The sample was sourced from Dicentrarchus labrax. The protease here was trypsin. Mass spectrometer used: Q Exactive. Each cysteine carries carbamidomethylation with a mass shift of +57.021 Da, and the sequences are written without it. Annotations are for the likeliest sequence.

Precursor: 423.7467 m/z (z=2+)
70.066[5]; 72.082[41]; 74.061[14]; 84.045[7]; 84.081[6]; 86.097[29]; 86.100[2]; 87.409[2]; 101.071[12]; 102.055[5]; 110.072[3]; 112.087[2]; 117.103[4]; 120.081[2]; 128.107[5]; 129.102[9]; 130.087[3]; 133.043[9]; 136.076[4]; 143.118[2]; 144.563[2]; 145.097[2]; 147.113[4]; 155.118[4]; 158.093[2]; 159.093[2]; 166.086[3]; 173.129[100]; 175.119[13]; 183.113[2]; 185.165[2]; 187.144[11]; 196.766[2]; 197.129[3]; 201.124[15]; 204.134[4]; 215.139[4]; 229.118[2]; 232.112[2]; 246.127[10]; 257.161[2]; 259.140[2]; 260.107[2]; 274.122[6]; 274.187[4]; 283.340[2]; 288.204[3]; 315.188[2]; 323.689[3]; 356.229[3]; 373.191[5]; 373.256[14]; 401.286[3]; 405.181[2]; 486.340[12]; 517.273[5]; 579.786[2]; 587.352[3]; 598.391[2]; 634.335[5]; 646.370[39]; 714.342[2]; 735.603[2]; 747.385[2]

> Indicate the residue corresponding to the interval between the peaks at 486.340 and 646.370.
Taking the difference yields 160.030, in agreement with cysteine (C) with carbamidomethylation, residue mass 160.031.

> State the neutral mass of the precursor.
845.479 Da, obtained as 2 × (m/z − 1.00728).

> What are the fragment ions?
mz,ion
175.119,y1+
274.187,y2+
373.256,y3+
486.340,y4+
646.370,y5+
323.689,y5++
201.124,b2+
158.093,y1-NH3+
257.161,y2-NH3+
356.229,y3-NH3+
183.113,b2-H2O+
74.061,a1+
173.129,a2+
232.112,internal VC-CO
246.127,internal CI-CO
260.107,internal VC
274.122,internal CI
373.191,internal VCI
72.082,immonium V
86.097,immonium L/I
112.087,immonium R-NH3
133.043,immonium C(cam)

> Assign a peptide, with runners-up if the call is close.
TVCIVVR (99%)

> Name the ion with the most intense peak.
m/z 173.129 is a2+: the first 2 residues (TV), charge 1+, minus CO.